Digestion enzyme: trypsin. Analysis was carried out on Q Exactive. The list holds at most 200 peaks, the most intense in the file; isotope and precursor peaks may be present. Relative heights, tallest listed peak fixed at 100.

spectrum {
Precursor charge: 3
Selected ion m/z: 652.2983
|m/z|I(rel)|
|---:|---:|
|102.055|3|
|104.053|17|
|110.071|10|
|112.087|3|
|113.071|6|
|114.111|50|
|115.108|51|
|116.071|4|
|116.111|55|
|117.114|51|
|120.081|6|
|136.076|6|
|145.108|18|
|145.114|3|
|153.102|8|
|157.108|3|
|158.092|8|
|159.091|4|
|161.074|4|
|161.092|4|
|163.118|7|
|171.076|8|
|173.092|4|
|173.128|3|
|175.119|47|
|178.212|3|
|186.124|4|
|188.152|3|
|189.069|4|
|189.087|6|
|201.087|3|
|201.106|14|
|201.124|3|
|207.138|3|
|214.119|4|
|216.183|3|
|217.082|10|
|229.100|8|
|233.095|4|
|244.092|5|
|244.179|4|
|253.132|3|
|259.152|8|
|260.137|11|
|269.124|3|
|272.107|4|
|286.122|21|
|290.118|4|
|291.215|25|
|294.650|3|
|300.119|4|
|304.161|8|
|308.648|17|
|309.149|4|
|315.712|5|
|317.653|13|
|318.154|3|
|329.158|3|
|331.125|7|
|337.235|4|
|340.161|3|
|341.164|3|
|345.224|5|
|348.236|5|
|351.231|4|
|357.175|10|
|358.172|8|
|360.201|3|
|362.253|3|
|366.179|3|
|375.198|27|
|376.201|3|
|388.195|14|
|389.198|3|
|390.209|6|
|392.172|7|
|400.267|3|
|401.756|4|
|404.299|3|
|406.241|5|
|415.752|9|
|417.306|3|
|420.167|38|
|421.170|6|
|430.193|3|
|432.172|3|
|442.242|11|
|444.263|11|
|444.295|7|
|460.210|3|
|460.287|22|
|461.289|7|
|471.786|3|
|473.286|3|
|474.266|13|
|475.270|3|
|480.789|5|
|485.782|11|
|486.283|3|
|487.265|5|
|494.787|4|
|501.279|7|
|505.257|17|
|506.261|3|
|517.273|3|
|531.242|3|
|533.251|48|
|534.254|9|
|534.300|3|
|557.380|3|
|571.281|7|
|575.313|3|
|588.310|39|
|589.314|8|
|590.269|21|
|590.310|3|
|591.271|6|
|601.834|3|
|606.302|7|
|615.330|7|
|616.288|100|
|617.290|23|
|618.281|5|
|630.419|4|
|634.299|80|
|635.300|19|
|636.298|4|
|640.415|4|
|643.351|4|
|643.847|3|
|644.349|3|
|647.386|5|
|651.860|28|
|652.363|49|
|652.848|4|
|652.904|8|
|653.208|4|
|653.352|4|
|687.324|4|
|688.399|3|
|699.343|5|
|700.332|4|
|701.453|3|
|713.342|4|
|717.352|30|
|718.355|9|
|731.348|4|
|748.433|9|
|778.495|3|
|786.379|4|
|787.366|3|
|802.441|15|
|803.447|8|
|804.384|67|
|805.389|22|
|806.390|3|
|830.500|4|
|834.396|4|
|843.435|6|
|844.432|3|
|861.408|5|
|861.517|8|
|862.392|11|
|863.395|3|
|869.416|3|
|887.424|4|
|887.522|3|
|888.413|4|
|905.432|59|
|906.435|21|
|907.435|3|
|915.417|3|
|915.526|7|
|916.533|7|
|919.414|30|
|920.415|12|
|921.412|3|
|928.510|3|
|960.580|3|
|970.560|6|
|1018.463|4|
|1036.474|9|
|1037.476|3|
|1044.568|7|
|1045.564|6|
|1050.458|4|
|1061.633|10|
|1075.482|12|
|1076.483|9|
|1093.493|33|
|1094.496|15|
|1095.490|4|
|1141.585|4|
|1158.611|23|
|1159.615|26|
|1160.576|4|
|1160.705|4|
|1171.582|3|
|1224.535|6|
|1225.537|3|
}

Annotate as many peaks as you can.
y1 +R 175.119 | y2 +E 304.161 | y3 +A 375.198 | y4 +V 474.266 | y5 +N 588.310 | y6 +E 717.352 | y7 +S 804.384 | y8 +T 905.432 | y9 +M 1036.474 | y10 +G 1093.493 | y11 +M 1224.535 | b1 +(itraq4)-D 260.137 | b2 +C(cam) 420.167 | b3 +L 533.251 | b4 +T 634.299 | b5 +P 731.348 | b6 +M 862.392 | b7 +G 919.414 | b8 +M 1050.458 | y1-H2O 157.108 | y1-NH3 158.092 | y3-NH3 358.172 | y5-NH3 571.281 | y6-H2O 699.343 | y6-NH3 700.332 | y7-H2O 786.379 | y8-H2O 887.424 | y8-NH3 888.413 | y9-H2O 1018.463 | y10-H2O 1075.482 | b4-H2O 616.288 | b5-H2O 713.342 | a2 392.172 | a3 505.257 | a4 606.302 | a6 834.396 | internal MG-CO 161.074 | internal TS-CO 161.092 | internal TS-H2O 171.076 | internal AE-CO 173.092 | internal NV-CO 186.124 | internal MG 189.069 | internal TS 189.087 | internal AE 201.087 | internal PM-CO 201.106 | internal NV 214.119 | internal SE 217.082 | internal PM 229.100 | internal MT 233.095 | internal EN 244.092 | internal GMT-H2O 272.107 | internal PMG 286.122 | internal GMT 290.118 | internal SEN 331.125 | internal SENV 430.193 | internal TSEN 432.172 | imm E 102.055 | imm M 104.053 | imm R-NH3 112.087 | whole tag 145.108 | reporter ion 114.111 | reporter ion 115.108 | reporter ion 116.111 | reporter ion 117.114 | y3 isotope 376.201 | b2 isotope 421.170 | y4 isotope 475.270 | a3 isotope 506.261 | b3 isotope 534.254 | y5 isotope 589.314 | b4-H2O isotope 617.290 | b4 isotope 635.300 | b4 2nd isotope 636.298 | y6 isotope 718.355 | y7 isotope 805.389 | y7 2nd isotope 806.390 | b6 isotope 863.395 | y8 isotope 906.435 | y8 2nd isotope 907.435 | b7 isotope 920.415 | b7 2nd isotope 921.412 | y9 isotope 1037.476 | y10-H2O isotope 1076.483 | y10 isotope 1094.496 | y10 2nd isotope 1095.490 | y11 isotope 1225.537

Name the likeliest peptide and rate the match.
(itraq4)-DC(cam)LTPMGMTSENVAER
Assignment confidence: confident